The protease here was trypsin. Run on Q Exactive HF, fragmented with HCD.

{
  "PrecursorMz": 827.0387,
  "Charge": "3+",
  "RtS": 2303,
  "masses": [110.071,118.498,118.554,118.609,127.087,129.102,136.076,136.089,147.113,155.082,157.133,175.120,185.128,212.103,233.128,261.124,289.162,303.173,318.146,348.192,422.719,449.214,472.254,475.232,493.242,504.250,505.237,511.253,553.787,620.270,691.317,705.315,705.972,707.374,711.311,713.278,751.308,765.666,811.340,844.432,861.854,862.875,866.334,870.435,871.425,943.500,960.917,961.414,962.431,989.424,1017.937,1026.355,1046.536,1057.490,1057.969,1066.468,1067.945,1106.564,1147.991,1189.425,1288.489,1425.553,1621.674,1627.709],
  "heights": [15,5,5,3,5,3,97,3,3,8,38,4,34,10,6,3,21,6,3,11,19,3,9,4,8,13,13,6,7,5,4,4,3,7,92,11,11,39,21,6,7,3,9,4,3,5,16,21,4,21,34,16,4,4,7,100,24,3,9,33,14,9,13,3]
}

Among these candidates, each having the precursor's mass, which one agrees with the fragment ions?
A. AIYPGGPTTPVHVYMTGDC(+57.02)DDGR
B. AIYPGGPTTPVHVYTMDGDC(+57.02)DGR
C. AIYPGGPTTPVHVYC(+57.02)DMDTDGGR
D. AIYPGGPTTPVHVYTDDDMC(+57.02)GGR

Which one? C, AIYPGGPTTPVHVYC(+57.02)DMDTDGGR. Matched b and y ions by option: 16 for A, 16 for B, 21 for C and 17 for D.

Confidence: 0.99
Interpreted peaks: 110.071 H immonium, 127.087 internal PG-28, 136.076 Y immonium, 155.082 internal PG, 157.133 a_2, 175.120 y_1, 185.128 b_2, 212.103 internal PGG, 233.128 internal YP-28, 261.124 internal YP, 289.162 y_3, 318.146 internal YPG, 348.192 b_3, 505.237 y_5, 511.253 internal PGGPTT, 620.270 y_6, 711.311 y_20^3, 713.278 y_12^2, 751.308 y_7, 765.666 y_21^3, 811.340 y_14^2, 861.854 y_15^2, 866.334 y_8, 960.917 y_17^2, 961.414 y_17^2 M+1, 989.424 y_18^2, 1017.937 y_19^2, 1026.355 y_9, 1066.468 y_20^2, 1147.991 y_21^2, 1189.425 y_10, 1288.489 y_11, 1425.553 y_12, 1621.674 y_14